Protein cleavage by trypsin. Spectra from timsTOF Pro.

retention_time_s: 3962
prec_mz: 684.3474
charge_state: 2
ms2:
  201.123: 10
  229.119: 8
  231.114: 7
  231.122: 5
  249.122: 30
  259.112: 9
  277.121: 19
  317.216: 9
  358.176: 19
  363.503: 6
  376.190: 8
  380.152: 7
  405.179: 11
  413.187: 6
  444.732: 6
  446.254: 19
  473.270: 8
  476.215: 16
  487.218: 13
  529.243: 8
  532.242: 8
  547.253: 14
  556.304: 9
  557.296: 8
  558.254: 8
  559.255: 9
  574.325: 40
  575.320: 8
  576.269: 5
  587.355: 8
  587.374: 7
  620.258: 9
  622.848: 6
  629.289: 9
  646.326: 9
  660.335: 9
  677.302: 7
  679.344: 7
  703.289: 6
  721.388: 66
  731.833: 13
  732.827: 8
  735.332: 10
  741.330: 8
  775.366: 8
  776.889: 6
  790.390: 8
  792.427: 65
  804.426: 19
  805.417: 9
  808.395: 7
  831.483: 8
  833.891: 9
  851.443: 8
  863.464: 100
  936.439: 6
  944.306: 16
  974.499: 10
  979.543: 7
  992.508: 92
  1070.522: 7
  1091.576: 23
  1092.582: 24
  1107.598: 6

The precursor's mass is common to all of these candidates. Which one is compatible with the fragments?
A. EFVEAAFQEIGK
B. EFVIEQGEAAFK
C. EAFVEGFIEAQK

EFVEAAFQEIGK, choice A. Matched ions (b and y): 11 for A, 4 for B and 2 for C.

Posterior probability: 0.99
Identified fragments: 317.216 (y3), 446.254 (y4), 574.325 (y5), 721.388 (y6), 792.427 (y7), 863.464 (y8), 992.508 (y9), 1091.576 (y10), 277.121 (b2), 376.190 (b3), 576.269 (b5), 556.304 (y5-H2O), 557.296 (y5-NH3), 974.499 (y9-H2O), 259.112 (b2-H2O), 358.176 (b3-H2O), 487.218 (b4-H2O), 558.254 (b5-H2O), 629.289 (b6-H2O), 249.122 (a2), 201.123 (int(VE-CO)), 229.119 (int(VE)), 405.179 (int(FQE)), 476.215 (int(AFQE)), 1092.582 (y10 13C)